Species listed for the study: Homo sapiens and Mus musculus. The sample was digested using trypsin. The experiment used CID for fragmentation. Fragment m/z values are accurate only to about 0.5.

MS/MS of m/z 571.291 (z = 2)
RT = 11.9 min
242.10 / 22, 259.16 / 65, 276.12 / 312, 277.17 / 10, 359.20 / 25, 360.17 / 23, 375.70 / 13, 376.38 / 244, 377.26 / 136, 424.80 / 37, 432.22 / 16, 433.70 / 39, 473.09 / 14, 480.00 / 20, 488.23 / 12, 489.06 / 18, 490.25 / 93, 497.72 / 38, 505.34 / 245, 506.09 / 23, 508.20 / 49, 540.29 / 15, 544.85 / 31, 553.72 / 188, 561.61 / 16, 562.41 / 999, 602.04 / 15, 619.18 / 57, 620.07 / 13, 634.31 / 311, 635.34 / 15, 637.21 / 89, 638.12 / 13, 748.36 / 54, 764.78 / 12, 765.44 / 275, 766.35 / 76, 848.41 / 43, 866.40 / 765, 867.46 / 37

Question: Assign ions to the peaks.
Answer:
376.38 → y1
505.34 → y2
634.31 → y3
765.44 → y4
866.40 → y5
433.70 → y5(2+)
497.72 → y6(2+)
276.12 → b2
508.20 → b4
637.21 → b5
766.35 → b6
848.41 → y5-H2O
424.80 → y5-H2O(2+)
259.16 → b2-NH3
490.25 → b4-H2O
619.18 → b5-H2O
562.41 → p-H2O(2+)
620.07 → b5-H2O 13C
635.34 → y3 13C
638.12 → b5 13C
867.46 → y5 13C

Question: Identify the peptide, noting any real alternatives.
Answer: FQTMEEK(+229.16)
Assignment confidence: 99%

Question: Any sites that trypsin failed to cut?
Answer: No missed cleavages.

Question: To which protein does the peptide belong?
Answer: Large ribosomal subunit protein uL3 (RPL3, P39023, Homo sapiens), residues 379 to 385; it is shared, with other genes numbering 1.